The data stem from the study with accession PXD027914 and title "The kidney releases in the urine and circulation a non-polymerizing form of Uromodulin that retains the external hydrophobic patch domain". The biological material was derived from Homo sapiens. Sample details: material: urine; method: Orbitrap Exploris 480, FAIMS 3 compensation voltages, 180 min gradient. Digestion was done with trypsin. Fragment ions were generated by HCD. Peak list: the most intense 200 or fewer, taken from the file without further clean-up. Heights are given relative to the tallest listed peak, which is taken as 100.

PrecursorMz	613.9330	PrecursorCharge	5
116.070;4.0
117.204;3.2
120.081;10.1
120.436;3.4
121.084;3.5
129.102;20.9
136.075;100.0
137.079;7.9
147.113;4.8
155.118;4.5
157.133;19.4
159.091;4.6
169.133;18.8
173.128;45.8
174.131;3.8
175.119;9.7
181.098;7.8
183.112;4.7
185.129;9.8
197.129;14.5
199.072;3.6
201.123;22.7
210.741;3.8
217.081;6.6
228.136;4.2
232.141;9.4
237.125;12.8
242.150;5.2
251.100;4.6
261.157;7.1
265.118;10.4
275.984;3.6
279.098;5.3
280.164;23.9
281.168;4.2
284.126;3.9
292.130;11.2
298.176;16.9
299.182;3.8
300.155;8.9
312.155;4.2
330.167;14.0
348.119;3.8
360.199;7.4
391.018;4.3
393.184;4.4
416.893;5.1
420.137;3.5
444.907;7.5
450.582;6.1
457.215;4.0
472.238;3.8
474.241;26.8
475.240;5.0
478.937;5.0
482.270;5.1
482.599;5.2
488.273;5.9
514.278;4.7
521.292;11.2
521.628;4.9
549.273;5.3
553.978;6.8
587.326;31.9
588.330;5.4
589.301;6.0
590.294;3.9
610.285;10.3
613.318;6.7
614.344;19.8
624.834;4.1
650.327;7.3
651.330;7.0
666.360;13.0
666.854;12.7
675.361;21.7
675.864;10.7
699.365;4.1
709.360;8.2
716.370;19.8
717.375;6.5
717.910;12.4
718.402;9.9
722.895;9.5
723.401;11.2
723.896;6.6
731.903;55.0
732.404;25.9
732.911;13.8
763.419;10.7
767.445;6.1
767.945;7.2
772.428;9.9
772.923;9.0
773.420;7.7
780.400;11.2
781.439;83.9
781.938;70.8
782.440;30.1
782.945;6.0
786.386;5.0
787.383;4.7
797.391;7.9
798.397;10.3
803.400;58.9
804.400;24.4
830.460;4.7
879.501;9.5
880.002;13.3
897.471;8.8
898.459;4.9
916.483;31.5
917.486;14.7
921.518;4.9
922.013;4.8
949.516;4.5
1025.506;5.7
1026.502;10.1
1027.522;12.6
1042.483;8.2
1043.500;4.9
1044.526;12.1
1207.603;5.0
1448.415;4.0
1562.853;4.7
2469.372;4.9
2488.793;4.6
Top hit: KVANALKEHQETIVPVTYQLSELNQGR, almost certain, 99%
Precursor error: -0.6 ppm
Share of listed intensity explained: 65%
Bond coverage: 14 of 26
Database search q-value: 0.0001
Protein's organism: Homo sapiens
Residues the ladder does not order: K1-E11, P15-V16, Y18-Q19
Labelled peaks: 136.08 immonium Y, 137.08 immonium Y 13C, 157.13 int AL-28, 169.13 int VP-28, 175.12 y(1), 185.13 int AL, 197.13 int VP, 199.07 int SE-18, 217.08 int SE, 228.14 int LN, 232.14 y(2), 237.13 int TY-28, 242.15 int QL, 265.12 int TY, 280.16 int PVT-18, 281.17 int PVT-18 13C, 292.13 int YQ, 298.18 int PVT, 299.18 int PVT 13C, 360.20 y(3), 416.89 b(11)^3, 450.58 b(12)^3, 457.22 y(4)-17, 472.24 int QETI, 474.24 y(4), 475.24 y(4) 13C, 488.27 b(13)^3, 521.29 b(14)^3, 521.63 b(14)^3 13C, 587.33 y(5), 588.33 y(5) 13C, 589.30 int PVTYQ, 624.83 b(11)^2, 666.36 b(12)-18^2, 675.36 b(12)^2, 675.86 b(12)^2 13C, 716.37 y(6), 717.38 y(6) 13C, 722.90 b(13)-18^2, 723.40 b(13)-18^2 13C, 731.90 b(13)^2, 732.40 b(13)^2 13C, 732.91 b(13)^2 13C2, 772.43 b(14)-18^2, 781.44 b(14)^2, 781.94 b(14)^2 13C, 782.44 b(14)^2 13C2, 782.95 b(14)^2 13C3, 803.40 y(7), 804.40 y(7) 13C, 879.50 b(16)^2, 880.00 b(16)^2 13C, 916.48 y(8), 917.49 y(8) 13C, 921.52 b(17)-17^2, 922.01 b(17)-17^2 13C, 1027.52 y(9)-17, 1207.60 y(10)
Likely co-fragmented peptide: SIEVFGQFNGK, charge 2, m/z 613.31; its peaks: 147.11 y(1), 201.12 b(2), 330.17 b(3), 650.33 y(6), 797.39 y(7), 1025.51 y(9)